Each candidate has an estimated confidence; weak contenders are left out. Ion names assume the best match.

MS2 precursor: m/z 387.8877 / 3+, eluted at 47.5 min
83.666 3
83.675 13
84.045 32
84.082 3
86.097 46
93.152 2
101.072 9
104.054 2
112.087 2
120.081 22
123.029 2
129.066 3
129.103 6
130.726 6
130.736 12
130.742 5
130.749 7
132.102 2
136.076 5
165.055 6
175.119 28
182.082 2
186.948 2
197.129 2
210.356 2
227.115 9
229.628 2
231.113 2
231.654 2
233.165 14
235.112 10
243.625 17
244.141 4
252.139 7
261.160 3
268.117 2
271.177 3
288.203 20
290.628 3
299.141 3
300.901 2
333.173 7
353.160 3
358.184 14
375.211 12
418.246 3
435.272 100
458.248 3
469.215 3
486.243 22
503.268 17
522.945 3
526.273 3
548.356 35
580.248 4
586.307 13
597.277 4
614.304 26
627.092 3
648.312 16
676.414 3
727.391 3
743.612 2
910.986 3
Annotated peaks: 84.045 = Imm-Q-NH3; 86.097 = Imm-L/I; 101.072 = Imm-Q; 112.087 = Imm-R-NH3; 120.081 = Imm-F; 175.119 = y(1); 227.115 = b(2)-NH3; 233.165 = internal IF-CO; 235.112 = b(4)-NH3++; 243.625 = b(4)++; 244.141 = b(2); 261.160 = internal IF; 271.177 = y(2)-NH3; 288.203 = y(2); 299.141 = b(5)-NH3++; 358.184 = b(3); 418.246 = y(3)-NH3; 435.272 = y(3); 458.248 = a(4); 469.215 = b(4)-NH3; 486.243 = b(4); 548.356 = y(4); 586.307 = a(5); 597.277 = b(5)-NH3; 614.304 = b(5); 676.414 = y(5); 727.391 = b(6)
Rank 1: SRNQQIFLR
How sure: confident, 99%
PTMs: none
Calculated mass: 1160.6414 Da
Precursor error: -0.1 ppm
Matched intensity: 71%
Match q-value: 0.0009
Taxon: Homo sapiens

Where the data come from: Organism of origin: Homo sapiens. The sample: material: ovarian tumor tissue; clinical group: high-grade serous ovarian carcinoma; extract: MHC class I immunoprecipitated peptides (W6/32). Protease: none. Data acquired on Q Exactive HF.